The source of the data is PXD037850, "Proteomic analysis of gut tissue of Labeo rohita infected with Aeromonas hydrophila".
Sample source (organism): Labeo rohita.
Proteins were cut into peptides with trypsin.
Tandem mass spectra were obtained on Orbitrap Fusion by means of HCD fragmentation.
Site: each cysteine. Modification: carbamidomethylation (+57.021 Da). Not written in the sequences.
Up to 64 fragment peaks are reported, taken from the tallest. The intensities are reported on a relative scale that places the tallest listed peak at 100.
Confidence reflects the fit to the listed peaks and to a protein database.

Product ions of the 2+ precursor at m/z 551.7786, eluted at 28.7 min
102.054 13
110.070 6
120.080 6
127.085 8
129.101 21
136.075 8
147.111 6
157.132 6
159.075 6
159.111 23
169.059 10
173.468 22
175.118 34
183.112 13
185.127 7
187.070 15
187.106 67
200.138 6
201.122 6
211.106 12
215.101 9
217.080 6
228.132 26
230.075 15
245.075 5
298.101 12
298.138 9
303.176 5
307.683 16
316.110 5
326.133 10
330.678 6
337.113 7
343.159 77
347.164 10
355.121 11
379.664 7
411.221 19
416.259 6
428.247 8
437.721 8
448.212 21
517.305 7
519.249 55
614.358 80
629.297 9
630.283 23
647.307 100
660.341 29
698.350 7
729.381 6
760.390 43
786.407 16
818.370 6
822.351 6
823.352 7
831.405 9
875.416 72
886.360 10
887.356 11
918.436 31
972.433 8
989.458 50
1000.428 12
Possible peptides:
1. INDIQATGDR | near certain
Mods: none
Formula: C44H75N15O18
Precursor error: +1.1 ppm
Matched intensity: 49%
Cleavages seen: 8 of 9
Protein: Plectin (H4Q32_024422, A0ABQ8LYS5)
Residues: 608-617
Species: Labeo rohita
Marked peaks:
m/z 159.075: internal-TG
m/z 175.118: y1
m/z 200.138: a2
m/z 211.106: b2-NH3
m/z 228.132: b2
m/z 230.075: internal-ND
m/z 326.133: b3-NH3
m/z 343.159: b3
m/z 347.164: y3
m/z 448.212: y4
m/z 519.249: y5
m/z 629.297: y6-H2O
m/z 630.283: y6-NH3
m/z 647.307: y6
m/z 760.390: y7
m/z 875.416: y8
m/z 972.433: y9-NH3
m/z 989.458: y9
Further peaks fit a co-eluting peptide: EGEGDPTLQR (2+), giving b2 187.070, y2 303.176, b3 316.110, y3 416.259, y4 517.305, y5 614.358, y6 729.381, y7 786.407